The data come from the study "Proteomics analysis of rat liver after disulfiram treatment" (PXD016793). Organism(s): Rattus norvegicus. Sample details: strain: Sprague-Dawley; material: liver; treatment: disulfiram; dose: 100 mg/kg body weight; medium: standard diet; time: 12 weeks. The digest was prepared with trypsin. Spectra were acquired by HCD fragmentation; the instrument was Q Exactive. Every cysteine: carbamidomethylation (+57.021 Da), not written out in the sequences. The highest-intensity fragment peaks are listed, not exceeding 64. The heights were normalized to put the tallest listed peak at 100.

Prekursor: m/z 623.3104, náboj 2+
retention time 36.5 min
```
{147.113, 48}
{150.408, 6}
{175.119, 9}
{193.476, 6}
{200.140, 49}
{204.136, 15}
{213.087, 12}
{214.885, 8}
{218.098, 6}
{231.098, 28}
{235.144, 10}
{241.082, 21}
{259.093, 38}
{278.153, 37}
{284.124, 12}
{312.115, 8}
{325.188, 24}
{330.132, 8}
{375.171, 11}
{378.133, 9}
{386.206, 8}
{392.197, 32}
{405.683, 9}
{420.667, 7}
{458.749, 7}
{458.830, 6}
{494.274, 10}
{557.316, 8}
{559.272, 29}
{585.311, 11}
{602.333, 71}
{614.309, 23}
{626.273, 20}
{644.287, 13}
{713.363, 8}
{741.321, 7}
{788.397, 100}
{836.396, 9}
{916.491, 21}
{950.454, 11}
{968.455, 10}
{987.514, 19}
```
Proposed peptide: EEAKGEPINMK
Reliability: almost certain, 99%
Also possible: nothing close
Formula: C52H88N14O19S
Theoretical neutral mass: 1244.6071 Da
Precursor mass error: -0.7 ppm
Explained intensity: 81%
Backbone bonds with an ion: 7 of 10
Source protein: Cytochrome P450 3A18 (Cyp3a18, Q64581)
Position in protein: 163-173
Measured neutral mass: 1244.606 Da
Marked peaks:
788.397 y7
602.333 y5
200.140 AK internal
147.113 y1
259.093 b2
278.153 y2
392.197 y3
231.098 a2
325.188 PIN internal
614.309 p-18^2+
241.082 b2-18
916.491 y8
626.273 b6-18
987.514 y9
644.287 b6
284.124 GEP internal
585.311 y5-17
375.171 y3-17
950.454 b9-18
968.455 b9
494.274 y9^2+
330.132 b3
713.363 y6-18
312.115 b3-18
386.206 EAKG internal
458.749 y8^2+